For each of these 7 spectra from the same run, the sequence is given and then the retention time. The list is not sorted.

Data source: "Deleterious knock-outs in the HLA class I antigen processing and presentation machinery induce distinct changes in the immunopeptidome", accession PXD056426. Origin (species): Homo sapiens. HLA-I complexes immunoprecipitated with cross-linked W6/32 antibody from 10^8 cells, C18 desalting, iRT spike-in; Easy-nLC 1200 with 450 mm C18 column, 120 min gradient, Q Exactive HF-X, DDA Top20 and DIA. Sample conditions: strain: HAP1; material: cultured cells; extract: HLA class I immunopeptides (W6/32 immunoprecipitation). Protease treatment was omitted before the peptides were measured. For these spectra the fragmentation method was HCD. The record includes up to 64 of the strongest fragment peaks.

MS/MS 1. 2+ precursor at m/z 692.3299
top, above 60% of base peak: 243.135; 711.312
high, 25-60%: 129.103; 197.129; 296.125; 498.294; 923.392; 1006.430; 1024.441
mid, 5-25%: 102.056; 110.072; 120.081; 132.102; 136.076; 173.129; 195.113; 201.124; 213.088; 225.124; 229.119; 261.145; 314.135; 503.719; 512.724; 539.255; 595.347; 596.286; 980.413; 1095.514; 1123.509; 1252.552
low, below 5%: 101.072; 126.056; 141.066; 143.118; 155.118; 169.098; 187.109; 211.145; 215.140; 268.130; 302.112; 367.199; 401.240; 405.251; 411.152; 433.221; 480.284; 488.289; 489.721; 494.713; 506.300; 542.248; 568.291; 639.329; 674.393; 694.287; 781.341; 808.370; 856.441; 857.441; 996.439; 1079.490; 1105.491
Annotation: 243.135 = y2-H2O, 711.312 = b5, 1006.430 = b8-H2O, 1024.441 = b8, 923.392 = b7, 296.125 = int. PDT-H2O, 132.102 = y1, 102.056 = Imm-E, 1095.514 = a9, 229.119 = int. VE, 1123.509 = b9, 201.124 = int. TV, 120.081 = Imm-F, 213.088 = int. DP, 261.145 = y2, 512.724 = b8^2, 136.076 = Imm-Y, 596.286 = b4, 503.719 = b8-H2O^2, 314.135 = int. PDT, 173.129 = int. TV-CO, 1252.552 = b10, 694.287 = b5-NH3, 1105.491 = b9-H2O, 996.439 = a8, 433.221 = b3, 542.248 = int. PDTVE, 808.370 = b6, 568.291 = a4
Best match: REFYDPDTVEL (very high, 99%)
Recorded at 81.6 min

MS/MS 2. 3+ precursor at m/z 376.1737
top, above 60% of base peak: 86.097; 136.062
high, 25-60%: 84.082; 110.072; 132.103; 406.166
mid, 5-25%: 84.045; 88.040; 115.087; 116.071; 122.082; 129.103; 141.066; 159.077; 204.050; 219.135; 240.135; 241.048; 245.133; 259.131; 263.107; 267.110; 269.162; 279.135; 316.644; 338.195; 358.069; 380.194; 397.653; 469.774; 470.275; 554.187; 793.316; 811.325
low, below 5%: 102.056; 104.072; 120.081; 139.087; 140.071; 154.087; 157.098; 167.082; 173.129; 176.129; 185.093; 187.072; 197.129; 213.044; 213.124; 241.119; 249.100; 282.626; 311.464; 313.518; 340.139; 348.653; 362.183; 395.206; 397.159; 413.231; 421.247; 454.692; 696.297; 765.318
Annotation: 86.097 = Imm-L/I, 132.103 = y1, 110.072 = Imm-H, 84.082 = Imm-K-NH3, 406.166 = b7^2, 811.325 = b7, 397.653 = b7-NH3^2, 219.135 = y2, 267.110 = int. EH, 159.077 = int. AD-CO, 84.045 = Imm-E-H2O, 88.040 = Imm-D, 793.316 = b7-H2O, 240.135 = b2-H2O, 167.082 = int. PS-H2O, 348.653 = b6^2, 102.056 = Imm-E, 185.093 = int. PS, 157.098 = int. PS-CO, 187.072 = int. AD, 340.139 = b6-NH3^2, 395.206 = b3, 454.692 = b8^2, 249.100 = int. EH-H2O, 696.297 = b6, 397.159 = b7-H2O^2, 241.119 = b2-NH3, 282.626 = b5-NH3^2
Best match: KEHADDDPSL (very high, 99%)
Recorded at 25.2 min

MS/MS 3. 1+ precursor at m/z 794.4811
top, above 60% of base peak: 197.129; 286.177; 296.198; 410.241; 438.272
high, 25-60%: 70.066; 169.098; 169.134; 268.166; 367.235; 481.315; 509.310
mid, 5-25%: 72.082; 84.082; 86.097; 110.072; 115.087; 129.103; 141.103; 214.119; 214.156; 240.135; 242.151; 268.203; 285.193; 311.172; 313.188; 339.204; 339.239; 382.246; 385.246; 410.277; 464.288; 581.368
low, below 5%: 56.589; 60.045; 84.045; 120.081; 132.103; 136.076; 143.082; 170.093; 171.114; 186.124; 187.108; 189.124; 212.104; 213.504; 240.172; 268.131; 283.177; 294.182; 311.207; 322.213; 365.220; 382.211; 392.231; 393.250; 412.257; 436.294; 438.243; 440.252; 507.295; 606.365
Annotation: 286.177 = y3, 296.198 = int. PVV, 410.241 = b5, 509.310 = b6, 367.235 = y4-H2O, 268.166 = y3-H2O, 70.066 = Imm-P, 481.315 = a6, 382.246 = a5, 339.204 = int. AAPV, 385.246 = y4, 311.172 = b4, 72.082 = Imm-V, 464.288 = int. PVVPA, 214.119 = b3, 581.368 = y6, 240.135 = int. AAP, 115.087 = a2, 393.250 = int. PVVP, 143.082 = b2, 189.124 = y2, 186.124 = a3, 171.114 = y2-H2O, 283.177 = a4, 606.365 = b7, 392.231 = b5-H2O
Best match: AAAPVVPAV (high, 95%)
Recorded at 76.8 min

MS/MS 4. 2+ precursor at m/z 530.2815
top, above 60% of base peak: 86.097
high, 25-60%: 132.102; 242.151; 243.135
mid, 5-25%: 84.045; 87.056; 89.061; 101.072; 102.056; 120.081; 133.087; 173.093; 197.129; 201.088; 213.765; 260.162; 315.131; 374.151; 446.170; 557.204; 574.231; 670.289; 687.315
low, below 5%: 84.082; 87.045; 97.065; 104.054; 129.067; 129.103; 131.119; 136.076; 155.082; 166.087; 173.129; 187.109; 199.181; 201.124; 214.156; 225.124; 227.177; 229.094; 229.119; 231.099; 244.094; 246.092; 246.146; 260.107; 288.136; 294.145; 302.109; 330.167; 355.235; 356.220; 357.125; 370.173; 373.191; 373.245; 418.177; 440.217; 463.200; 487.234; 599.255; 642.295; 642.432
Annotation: 86.097 = Imm-L/I, 242.151 = y2-H2O, 132.102 = y1, 243.135 = y2-NH3, 101.072 = Imm-Q, 84.045 = Imm-E-H2O, 315.131 = b3, 260.162 = y2, 574.231 = b5, 374.151 = int. NMQ, 173.093 = a2, 201.088 = b2, 102.056 = Imm-E, 687.315 = b6, 670.289 = b6-NH3, 87.056 = Imm-N, 557.204 = b5-NH3, 446.170 = b4, 487.234 = int. NMQI, 199.181 = int. II-CO, 260.107 = int. MQ, 355.235 = y3-H2O, 246.092 = int. NM, 373.245 = y3, 373.191 = int. MQI, 227.177 = int. II, 418.177 = a4, 244.094 = int. EN, 104.054 = Imm-M, 356.220 = y3-NH3
Best match: AENMQIIQL (very high, 99%)
Recorded at 99.2 min

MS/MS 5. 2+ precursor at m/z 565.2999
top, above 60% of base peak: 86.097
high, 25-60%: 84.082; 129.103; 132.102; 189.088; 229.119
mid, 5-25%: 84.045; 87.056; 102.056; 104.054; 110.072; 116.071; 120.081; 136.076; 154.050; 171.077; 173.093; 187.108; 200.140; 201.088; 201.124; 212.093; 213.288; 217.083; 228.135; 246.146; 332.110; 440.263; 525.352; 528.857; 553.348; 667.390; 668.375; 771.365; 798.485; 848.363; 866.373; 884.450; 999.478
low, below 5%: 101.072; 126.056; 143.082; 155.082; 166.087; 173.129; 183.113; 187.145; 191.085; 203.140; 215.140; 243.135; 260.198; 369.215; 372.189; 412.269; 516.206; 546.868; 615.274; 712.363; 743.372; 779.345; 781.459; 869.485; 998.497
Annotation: 86.097 = Imm-L/I, 132.102 = y1, 189.088 = a2, 229.119 = y2-NH3, 217.083 = b2, 798.485 = y7, 553.348 = int. PRSVI, 246.146 = y2, 667.390 = int. PRSVIN, 87.056 = Imm-N, 884.450 = b8, 771.365 = b7, 102.056 = Imm-E, 187.108 = int. SV, 440.263 = int. PRSV, 228.135 = y2-H2O, 84.045 = Imm-E-H2O, 332.110 = b3, 781.459 = y7-NH3, 998.497 = b9, 743.372 = a7
Best match: SEDPRSVINL (very high, 99%)
Recorded at 75.1 min

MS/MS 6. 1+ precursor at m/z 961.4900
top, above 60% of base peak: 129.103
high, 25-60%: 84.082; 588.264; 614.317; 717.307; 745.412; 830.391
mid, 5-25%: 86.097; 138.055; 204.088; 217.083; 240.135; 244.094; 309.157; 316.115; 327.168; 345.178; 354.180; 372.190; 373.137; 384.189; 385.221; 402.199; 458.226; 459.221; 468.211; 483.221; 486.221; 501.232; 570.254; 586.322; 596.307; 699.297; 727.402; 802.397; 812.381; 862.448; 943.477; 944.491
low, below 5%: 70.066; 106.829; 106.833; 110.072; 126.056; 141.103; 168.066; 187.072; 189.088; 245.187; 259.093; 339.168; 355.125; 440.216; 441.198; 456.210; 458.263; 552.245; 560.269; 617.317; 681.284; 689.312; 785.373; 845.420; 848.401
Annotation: 84.082 = Imm-K-NH3, 745.412 = y7, 588.264 = b6, 830.391 = b8, 717.307 = b7, 373.137 = int. GGEE, 402.199 = b4, 372.190 = int. EKGG, 802.397 = a8, 459.221 = b5, 384.189 = b4-H2O, 812.381 = b8-H2O, 699.297 = b7-H2O, 244.094 = int. GGE, 570.254 = b6-H2O, 943.477 = p-H2O, 345.178 = b3, 217.083 = b2, 86.097 = Imm-L/I, 316.115 = int. GEE, 727.402 = y7-H2O, 560.269 = a6, 189.088 = a2, 689.312 = a7, 245.187 = y2, 617.317 = y6
Best match: SEKGGEELL (very high, 99%)
Recorded at 45.7 min

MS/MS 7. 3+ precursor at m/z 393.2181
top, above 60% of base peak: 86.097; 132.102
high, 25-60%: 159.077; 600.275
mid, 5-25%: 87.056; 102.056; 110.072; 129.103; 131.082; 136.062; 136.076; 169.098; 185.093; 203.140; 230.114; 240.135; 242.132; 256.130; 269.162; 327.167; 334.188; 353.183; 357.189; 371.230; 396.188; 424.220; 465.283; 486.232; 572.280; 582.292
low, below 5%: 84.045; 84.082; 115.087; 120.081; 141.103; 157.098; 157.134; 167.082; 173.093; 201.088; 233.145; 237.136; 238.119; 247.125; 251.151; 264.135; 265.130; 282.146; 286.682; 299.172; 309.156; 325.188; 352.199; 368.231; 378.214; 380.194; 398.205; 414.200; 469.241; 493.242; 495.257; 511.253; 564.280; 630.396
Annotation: 86.097 = Imm-L/I, 132.102 = y1, 600.275 = b5, 269.162 = y2, 110.072 = Imm-H, 465.283 = y4, 486.232 = b4, 87.056 = Imm-N, 357.189 = b3, 334.188 = int. PVH, 102.056 = Imm-E, 572.280 = a5, 173.093 = int. EA-CO, 251.151 = y2-H2O, 233.145 = y4^2, 84.045 = Imm-E-H2O, 368.231 = y3, 201.088 = int. EA, 237.136 = int. VH, 325.188 = int. NIP
Best match: REAENIPVHL (very high, 99%)
Likely interfering peptide: SAAPSPAAL (2+), giving 159.077 = b2, 203.140 = y2, 230.114 = b3, 327.167 = b4, 371.230 = y4, 414.200 = b5, 511.253 = b6, 582.292 = b7
Recorded at 58.9 min